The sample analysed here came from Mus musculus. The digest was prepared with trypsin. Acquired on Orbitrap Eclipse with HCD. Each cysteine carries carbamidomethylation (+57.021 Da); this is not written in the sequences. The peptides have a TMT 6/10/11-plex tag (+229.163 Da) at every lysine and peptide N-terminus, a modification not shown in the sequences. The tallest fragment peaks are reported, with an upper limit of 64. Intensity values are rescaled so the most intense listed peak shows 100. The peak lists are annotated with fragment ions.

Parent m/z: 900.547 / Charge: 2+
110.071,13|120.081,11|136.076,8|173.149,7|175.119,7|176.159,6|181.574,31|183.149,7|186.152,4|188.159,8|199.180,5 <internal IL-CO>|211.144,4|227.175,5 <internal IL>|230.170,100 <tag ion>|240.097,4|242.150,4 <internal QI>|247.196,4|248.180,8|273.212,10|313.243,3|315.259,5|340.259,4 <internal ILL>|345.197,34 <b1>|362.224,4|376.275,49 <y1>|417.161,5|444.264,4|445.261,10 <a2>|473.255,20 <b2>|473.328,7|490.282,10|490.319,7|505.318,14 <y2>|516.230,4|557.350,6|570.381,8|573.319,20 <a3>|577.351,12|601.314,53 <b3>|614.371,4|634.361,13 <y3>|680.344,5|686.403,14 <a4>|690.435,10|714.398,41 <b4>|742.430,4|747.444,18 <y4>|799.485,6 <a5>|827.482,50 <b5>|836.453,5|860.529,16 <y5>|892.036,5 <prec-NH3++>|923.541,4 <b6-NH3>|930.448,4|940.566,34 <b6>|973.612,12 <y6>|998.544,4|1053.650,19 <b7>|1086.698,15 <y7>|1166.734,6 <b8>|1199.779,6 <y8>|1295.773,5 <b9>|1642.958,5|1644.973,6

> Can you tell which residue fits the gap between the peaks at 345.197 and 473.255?
The gap equals 128.058 and corresponds to glutamine (Q), which has a residue mass of 128.059.

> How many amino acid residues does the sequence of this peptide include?
11 amino acid residues.

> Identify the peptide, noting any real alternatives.
DQQILLLLEEK 99%